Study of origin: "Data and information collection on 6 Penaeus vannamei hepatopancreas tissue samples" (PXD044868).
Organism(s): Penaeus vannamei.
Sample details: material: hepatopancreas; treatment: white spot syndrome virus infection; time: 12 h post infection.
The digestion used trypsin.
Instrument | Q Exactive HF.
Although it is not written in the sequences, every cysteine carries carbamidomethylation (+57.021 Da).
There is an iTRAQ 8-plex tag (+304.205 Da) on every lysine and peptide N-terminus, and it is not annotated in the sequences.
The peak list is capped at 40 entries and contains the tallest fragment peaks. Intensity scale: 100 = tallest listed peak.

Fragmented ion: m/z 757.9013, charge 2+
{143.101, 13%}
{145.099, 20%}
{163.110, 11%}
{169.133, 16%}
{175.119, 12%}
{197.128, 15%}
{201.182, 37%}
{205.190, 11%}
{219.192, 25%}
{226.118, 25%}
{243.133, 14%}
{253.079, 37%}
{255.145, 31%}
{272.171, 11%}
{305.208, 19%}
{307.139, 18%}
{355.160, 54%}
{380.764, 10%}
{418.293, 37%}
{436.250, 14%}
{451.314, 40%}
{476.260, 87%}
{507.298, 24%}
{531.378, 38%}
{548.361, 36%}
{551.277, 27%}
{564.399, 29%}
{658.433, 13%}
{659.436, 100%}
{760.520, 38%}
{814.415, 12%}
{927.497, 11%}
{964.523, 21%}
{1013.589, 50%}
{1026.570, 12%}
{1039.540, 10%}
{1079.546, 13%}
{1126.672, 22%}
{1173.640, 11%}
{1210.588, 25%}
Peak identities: y1 at 175.119, y2-NH3 at 255.145, y2 at 272.171, b1 at 436.250, y4 at 476.260, b2 at 551.277, y8 at 964.523, b6 at 1039.540, y9 at 1079.546
Sequences that fit:
  MDFLIDGFPR, 99%
Modified residues: only the fixed ones
Share of listed intensity explained: 21%
Cleavages seen: 5 of 9
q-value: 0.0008
Precursor neutral mass: 1513.788 Da
Order not fixed by the main ion series: F3-D6, G7-F8